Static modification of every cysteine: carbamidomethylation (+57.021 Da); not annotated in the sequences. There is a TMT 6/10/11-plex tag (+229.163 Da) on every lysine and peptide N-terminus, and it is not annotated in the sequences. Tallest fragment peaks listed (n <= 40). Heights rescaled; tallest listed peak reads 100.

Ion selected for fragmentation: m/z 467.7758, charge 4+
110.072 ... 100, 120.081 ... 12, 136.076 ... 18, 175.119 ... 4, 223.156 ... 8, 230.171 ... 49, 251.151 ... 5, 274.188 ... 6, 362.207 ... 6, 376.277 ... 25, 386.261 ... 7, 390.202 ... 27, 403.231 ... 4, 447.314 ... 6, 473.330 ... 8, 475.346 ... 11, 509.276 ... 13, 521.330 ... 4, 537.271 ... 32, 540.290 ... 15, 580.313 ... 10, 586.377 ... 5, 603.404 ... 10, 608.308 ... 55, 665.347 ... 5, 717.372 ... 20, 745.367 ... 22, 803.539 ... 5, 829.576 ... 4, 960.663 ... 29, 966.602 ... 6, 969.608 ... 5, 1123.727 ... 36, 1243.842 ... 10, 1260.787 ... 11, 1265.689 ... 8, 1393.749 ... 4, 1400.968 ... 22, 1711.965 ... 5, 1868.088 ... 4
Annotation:
376.277,y1
475.346,y2
603.404,y3
960.663,y4
1123.727,y5
1260.787,y6
390.202,b1
537.271,b2
608.308,b3
745.367,b4
1265.689,b6
1393.749,b7
586.377,y3-17
362.207,a1
509.276,a2
580.313,a3
717.372,a4
1868.088,prec
521.330,int. YK
110.072,Imm-H
120.081,Imm-F
136.076,Imm-Y
230.171,intact tag
Putative peptide: CFAHYKQVK
Chance of being right: 99%
Close rivals: none in contention
Mods: only the fixed ones
Elemental formula: C78[13C]12H141N18[15N]3O19S
Calculated monoisotopic mass: 1867.0747 Da
Mass error: -0.3 ppm
Matched intensity: 80%
Backbone bonds with an ion: 8 of 8
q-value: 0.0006
Observed mass: 1867.074 Da

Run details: The sample was obtained from Homo sapiens. Conditions of this sample: strain: iPSC line with NKX2-1 GFP and SFTPC tdTomato reporters; material: iPSC-derived alveolar epithelial type 2 cells; genotype: doxycycline-inducible KRAS G12D in AAVS1; extract: whole proteome; tmt mix: doxycycline vs vehicle. The proteins were cleaved with trypsin. The mass spectrometer used for acquisition was Q Exactive HF-X. Where isotope peaks gave a fragment's charge, it was converted to its singly charged m/z.